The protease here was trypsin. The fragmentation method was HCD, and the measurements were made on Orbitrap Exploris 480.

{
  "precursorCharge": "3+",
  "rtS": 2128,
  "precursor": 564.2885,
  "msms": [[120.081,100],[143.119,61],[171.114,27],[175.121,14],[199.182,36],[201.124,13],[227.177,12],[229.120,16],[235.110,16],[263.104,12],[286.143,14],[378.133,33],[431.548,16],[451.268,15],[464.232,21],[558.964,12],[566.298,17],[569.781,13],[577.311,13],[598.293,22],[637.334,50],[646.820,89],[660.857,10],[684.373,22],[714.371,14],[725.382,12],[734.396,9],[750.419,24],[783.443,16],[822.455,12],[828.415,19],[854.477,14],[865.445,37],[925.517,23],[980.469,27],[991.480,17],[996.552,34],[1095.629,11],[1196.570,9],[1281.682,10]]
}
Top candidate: GLLDPGFYNHLSAMR 99%
Matched intensity: 52%
Assigned peaks:
120.081: immonium F
143.119: a2
171.114: b2
175.121: y1
199.182: int LL-CO
201.124: int LS
227.177: int LL
229.120: int LD
464.232: y4
569.781: y9++
577.311: y5
598.293: y10++
646.820: y11++
714.371: y6
828.415: y7
991.480: y8